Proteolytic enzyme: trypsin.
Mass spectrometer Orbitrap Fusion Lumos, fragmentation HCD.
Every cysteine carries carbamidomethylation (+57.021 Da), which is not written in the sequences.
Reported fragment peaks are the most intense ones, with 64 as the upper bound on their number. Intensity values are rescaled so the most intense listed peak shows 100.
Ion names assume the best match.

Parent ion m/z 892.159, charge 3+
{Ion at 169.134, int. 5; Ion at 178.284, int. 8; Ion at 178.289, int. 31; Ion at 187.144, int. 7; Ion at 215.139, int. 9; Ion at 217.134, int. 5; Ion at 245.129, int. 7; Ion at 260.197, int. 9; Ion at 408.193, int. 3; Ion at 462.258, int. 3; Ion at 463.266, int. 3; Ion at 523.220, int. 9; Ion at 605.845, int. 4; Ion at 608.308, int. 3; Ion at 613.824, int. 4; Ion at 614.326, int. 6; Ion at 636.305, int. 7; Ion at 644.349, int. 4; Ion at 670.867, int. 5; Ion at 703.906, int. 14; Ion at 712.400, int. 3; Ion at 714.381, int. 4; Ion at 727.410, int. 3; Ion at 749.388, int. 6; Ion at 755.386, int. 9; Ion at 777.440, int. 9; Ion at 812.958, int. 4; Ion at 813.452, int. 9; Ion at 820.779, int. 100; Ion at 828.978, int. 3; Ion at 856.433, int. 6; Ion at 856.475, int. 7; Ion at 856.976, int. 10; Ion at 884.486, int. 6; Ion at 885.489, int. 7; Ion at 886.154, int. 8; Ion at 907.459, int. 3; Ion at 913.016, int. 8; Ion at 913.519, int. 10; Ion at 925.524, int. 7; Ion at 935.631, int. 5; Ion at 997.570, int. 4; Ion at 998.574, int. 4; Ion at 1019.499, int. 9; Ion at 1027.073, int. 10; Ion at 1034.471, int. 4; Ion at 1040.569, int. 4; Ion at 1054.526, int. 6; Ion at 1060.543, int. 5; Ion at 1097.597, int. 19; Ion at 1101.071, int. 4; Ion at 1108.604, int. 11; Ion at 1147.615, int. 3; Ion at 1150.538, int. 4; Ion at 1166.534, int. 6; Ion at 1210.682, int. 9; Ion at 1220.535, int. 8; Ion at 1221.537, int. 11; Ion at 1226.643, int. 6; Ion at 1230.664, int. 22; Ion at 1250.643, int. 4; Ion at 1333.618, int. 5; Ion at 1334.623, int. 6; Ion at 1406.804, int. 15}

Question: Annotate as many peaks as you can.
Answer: 187.144 -> a2 | 215.139 -> b2 | 260.197 -> y2 | 408.193 -> PFY internal | 462.258 -> y4 | 523.220 -> PFYD internal | 605.845 -> y12^2 | 636.305 -> PFYDI internal | 703.906 -> y14^2 | 712.400 -> y6 | 749.388 -> PFYDII internal | 777.440 -> y15^2 | 812.958 -> y16^2 | 820.779 -> y23^3 | 856.475 -> y17^2 | 856.976 -> y17^2 iso1 | 886.154 -> p-18^3 | 913.016 -> y18^2 | 913.519 -> y18^2 iso1 | 1027.073 -> y20^2 | 1040.569 -> y10 | 1097.597 -> y11 | 1108.604 -> y21^2 | 1210.682 -> y12 | 1230.664 -> y23^2 | 1250.643 -> b11-18 | 1406.804 -> y14

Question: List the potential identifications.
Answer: LTPFYDIISAFPVLGGTGIHISDLK (0.99)
Likely co-fragmented peptide: ILGLKPTVIFADQIM(+15.99)YTGFAYAAR [z=3] - 755.386 -> y7 | 856.433 -> y8 | 935.631 -> b9 | 1019.499 -> y9 | 1166.534 -> y10